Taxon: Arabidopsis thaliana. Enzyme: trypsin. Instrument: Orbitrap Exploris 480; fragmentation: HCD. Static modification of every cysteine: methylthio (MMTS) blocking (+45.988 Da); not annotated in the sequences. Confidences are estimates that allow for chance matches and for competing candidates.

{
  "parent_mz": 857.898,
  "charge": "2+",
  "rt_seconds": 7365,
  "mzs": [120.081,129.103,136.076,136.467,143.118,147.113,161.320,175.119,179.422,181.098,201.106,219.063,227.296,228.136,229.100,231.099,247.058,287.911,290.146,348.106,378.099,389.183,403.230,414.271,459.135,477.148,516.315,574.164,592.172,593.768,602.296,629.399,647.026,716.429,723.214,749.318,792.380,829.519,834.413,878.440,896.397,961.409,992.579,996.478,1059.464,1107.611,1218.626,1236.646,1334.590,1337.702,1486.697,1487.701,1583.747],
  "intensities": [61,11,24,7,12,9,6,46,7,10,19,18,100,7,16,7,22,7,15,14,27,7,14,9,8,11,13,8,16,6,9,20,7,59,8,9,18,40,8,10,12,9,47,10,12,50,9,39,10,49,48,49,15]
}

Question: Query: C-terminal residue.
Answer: R, arginine.

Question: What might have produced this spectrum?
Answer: MPCTEDYLSLILN(deam)R, 99%

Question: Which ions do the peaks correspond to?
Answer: imm Y at 136.076, y1 at 175.119, a2 at 201.106, internal-PC-CO at 219.063, b2 at 229.100, internal-TE at 231.099, internal-PC at 247.058, y2 at 290.146, internal-PCT at 348.106, b3 at 378.099, y3 at 403.230, internal-PCTE at 477.148, y4 at 516.315, internal-PCTED at 592.172, y5 at 629.399, y6 at 716.429, b6 at 723.214, y13^2 at 792.380, y7 at 829.519, y8 at 992.579, y9 at 1107.611, y10-H2O at 1218.626, y10 at 1236.646, y11 at 1337.702, y12 at 1486.697, y12 13C at 1487.701, y13 at 1583.747

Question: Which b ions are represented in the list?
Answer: b2, b3 and b6.

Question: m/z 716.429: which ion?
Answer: The peak at m/z 716.429 is assigned to y6, which represents the last 6 residues (SLILNR), charge 1+.

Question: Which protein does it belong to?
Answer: Albumin (ALB, P02769, Bos taurus), residues 469 to 482.

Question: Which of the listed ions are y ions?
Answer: y1, y2, y3, y4, y5, y6, y7, y8, y9, y10, y11, y12 and y13.